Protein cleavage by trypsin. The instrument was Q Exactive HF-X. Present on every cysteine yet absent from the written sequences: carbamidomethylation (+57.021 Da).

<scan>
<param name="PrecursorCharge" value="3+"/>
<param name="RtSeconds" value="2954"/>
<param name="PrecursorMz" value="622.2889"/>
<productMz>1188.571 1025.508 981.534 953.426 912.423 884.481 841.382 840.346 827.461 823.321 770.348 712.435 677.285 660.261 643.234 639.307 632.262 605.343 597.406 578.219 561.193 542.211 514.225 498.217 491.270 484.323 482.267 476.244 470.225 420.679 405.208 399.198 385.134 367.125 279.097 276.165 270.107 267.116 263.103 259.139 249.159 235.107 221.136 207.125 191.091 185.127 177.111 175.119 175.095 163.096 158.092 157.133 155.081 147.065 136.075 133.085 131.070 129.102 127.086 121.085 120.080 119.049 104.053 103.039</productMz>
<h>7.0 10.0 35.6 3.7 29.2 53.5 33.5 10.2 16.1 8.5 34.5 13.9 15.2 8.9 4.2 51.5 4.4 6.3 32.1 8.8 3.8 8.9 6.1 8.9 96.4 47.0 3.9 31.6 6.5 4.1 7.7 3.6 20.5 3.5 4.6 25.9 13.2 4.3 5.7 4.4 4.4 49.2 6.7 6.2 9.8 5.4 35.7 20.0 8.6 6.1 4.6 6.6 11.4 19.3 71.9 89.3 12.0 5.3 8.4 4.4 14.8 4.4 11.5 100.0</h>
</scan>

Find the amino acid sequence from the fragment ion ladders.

The precursor is at m/z 622.2889, its charge is 3+, and its neutral mass is 1863.845 Da.

For the y series, read from the C-terminus and start from water plus a proton (19.018):
y1 175.119: +156.101 = R
y2 276.165: +101.046 = T
y3 405.208: +129.043 = E
y4 476.244: +71.036 = A
y5 639.307: +163.063 = Y
y6 770.348: +131.041 = M
y7 841.382: +71.034 = A
y8 912.423: +71.041 = A
y9 1025.508: +113.085 = L/I
y10 1188.571: +163.063 = Y
The whole peptide (MH+) lies 676.28 above the last y ion, matching a gap, left open

Starting from a proton (1.007), the b series reads from the N-terminus:
b2 279.097: +278.090 = possibly D + Y, or F + M, or M + M(+15.99) (order not shown)
b 578.219: +299.122 = a gap, left open
b 677.285: +99.066 = V
b 840.346: +163.061 = Y
b 953.426: +113.080 = L/I

Partial sequence: <gap 278.090><gap 299.122>VYLAAMYAETR. L stands for leucine or isoleucine, which have the same mass.

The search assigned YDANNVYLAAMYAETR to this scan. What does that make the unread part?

278.090: YD, 278.090 by calculation
299.122: ANN, 299.123 by calculation
The whole peptide comes to 1863.846 Da, against 1863.845 measured.

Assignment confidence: very strong
Fragment matches: {"104.053": "immonium M", "136.075": "immonium Y", "158.092": "y1-NH3", "175.119": "y1", "259.139": "y2-NH3", "276.165": "y2", "279.097": "b2", "399.198": "int. ANNV", "405.208": "y3", "476.244": "y4", "561.193": "b5-NH3", "578.219": "b5", "639.307": "y5", "660.261": "b6-NH3", "677.285": "b6", "770.348": "y6", "823.321": "b7-NH3", "840.346": "b7", "841.382": "y7", "912.423": "y8", "953.426": "b8", "1025.508": "y9", "1188.571": "y10"}